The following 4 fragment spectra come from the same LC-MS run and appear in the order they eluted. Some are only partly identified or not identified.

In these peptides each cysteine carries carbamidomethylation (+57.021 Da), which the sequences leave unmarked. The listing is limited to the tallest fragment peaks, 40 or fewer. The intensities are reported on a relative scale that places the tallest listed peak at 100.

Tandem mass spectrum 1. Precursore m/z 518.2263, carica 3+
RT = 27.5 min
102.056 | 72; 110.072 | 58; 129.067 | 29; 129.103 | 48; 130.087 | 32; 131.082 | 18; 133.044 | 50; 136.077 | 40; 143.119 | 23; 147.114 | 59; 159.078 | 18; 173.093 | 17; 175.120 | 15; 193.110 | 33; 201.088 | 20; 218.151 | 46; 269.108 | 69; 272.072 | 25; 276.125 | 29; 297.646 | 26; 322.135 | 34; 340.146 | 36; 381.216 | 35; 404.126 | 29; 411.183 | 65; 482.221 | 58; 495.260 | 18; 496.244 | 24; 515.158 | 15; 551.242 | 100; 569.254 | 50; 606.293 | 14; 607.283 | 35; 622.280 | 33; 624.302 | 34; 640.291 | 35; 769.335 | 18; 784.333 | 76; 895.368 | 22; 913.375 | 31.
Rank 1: HMAAASAECQN[Deamidated]YAK - likely; HMAAASAECQ[Deamidated]NYAK - long shot
The site of the modification is ambiguous.
Measured neutral mass: 1551.657 Da
Peaks accounted for (top candidate):
* 102.06 = immonium E
* 110.07 = immonium H
* 129.10 = y_1-H2O
* 130.09 = y_1-NH3
* 131.08 = AS-CO internal
* 133.04 = immonium C(cam)
* 136.08 = immonium Y
* 147.11 = y_1
* 159.08 = AS internal
* 173.09 = AE-CO internal
* 201.09 = AE internal
* 218.15 = y_2
* 269.11 = b_2
* 276.13 = b_6-H2O^2
* 322.14 = b_3-H2O
* 340.15 = b_3
* 381.22 = y_3
* 404.13 = CQN[Deamidated] internal
* 411.18 = b_4
* 482.22 = b_5
* 496.24 = y_4
* 551.24 = b_6-H2O
* 569.25 = b_6
* 622.28 = b_7-H2O
* 624.30 = y_5
* 640.29 = b_7
* 769.34 = b_8
* 784.33 = y_6
* 895.37 = y_7-H2O
* 913.38 = y_7

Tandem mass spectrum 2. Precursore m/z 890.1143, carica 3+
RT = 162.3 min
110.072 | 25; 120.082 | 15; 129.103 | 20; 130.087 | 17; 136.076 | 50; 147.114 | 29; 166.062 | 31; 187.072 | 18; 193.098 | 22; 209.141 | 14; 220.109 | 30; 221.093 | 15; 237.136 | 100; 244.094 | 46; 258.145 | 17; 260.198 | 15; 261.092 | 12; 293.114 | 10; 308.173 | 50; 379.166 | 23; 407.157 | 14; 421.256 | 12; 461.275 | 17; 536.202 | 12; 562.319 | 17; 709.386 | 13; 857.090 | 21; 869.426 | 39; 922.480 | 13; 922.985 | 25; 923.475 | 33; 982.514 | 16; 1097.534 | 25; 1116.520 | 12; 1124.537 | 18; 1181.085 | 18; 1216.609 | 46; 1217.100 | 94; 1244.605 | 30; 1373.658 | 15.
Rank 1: VHAIQCDVRDPDMVQ[Deamidated]NTVSELIK - toss-up; VHAIQCDVRDPDMVQN[Deamidated]TVSELIK - long shot; VHAIQ[Deamidated]CDVRDPDMVQNTVSELIK - long shot
The site of the modification is ambiguous.
Measured neutral mass: 2667.321 Da
Peaks accounted for (top candidate):
* 110.07 = immonium H
* 129.10 = y_1-H2O
* 130.09 = y_1-NH3
* 147.11 = y_1
* 209.14 = a_2
* 237.14 = b_2
* 260.20 = y_2
* 308.17 = b_3
* 421.26 = b_4
* 857.09 = y_22^3
* 922.99 = y_16^2
* 1124.54 = y_19^2
* 1181.09 = y_20^2
* 1216.61 = y_21^2
* 1217.10 = y_21^2+i

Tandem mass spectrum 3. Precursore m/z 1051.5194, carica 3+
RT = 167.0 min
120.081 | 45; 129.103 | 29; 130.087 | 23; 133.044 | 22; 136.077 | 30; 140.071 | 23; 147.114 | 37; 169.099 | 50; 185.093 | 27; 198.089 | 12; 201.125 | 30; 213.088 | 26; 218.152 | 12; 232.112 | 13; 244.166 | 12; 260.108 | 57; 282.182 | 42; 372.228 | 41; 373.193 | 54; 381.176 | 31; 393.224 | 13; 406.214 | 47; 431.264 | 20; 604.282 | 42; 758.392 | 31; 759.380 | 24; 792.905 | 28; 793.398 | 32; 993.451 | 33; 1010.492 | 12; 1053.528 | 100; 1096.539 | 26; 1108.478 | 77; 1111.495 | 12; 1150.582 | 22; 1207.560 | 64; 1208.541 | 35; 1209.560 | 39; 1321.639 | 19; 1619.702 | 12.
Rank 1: ETPALTINRLCGSGFQSIVN[Deamidated]GCQEICVK - toss-up
Measured neutral mass: 3151.536 Da
Peaks accounted for:
* 120.08 = immonium F
* 129.10 = y_1-H2O
* 130.09 = y_1-NH3
* 133.04 = immonium C(cam)
* 147.11 = y_1
* 213.09 = b_2-H2O
* 282.18 = PAL internal
* 373.19 = ICV internal
* 381.18 = b_4-H2O
* 406.21 = y_3
* 604.28 = y_10^2
* 758.39 = y_6-H2O
* 759.38 = y_6-NH3
* 993.45 = y_8
* 1108.48 = y_9
* 1207.56 = y_10

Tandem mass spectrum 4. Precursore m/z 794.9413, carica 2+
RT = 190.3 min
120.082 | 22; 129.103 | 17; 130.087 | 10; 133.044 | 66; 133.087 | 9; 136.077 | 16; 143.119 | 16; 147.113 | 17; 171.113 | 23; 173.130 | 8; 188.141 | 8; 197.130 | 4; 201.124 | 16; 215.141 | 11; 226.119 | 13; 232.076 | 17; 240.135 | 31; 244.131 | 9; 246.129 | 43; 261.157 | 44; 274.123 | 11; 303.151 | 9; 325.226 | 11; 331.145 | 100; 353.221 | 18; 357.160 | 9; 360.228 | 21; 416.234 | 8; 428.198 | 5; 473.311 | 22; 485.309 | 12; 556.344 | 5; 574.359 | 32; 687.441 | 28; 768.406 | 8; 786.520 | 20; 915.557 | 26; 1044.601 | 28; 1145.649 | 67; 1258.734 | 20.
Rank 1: VACITEQ[Deamidated]VLTLVNK - near certain
Intensity explained: 77%
Measured neutral mass: 1587.868 Da
Peaks accounted for:
* 129.10 = y_1-H2O
* 130.09 = y_1-NH3
* 133.04 = immonium C(cam)
* 143.12 = a_2
* 147.11 = y_1
* 171.11 = b_2
* 197.13 = IT-H2O internal
* 215.14 = IT internal
* 232.08 = AC internal
* 244.13 = y_2-NH3
* 246.13 = CI-CO internal
* 261.16 = y_2
* 274.12 = CI internal
* 303.15 = a_3
* 331.15 = b_3
* 360.23 = y_3
* 473.31 = y_4
* 556.34 = y_5-H2O
* 574.36 = y_5
* 687.44 = y_6
* 786.52 = y_7
* 915.56 = y_8
* 1044.60 = y_9
* 1145.65 = y_10
* 1258.73 = y_11

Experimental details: organism=Homo sapiens. Conditions of this sample: method: Q Exactive, LC-MS/MS. Protease used: trypsin. For these spectra the fragmentation method was HCD.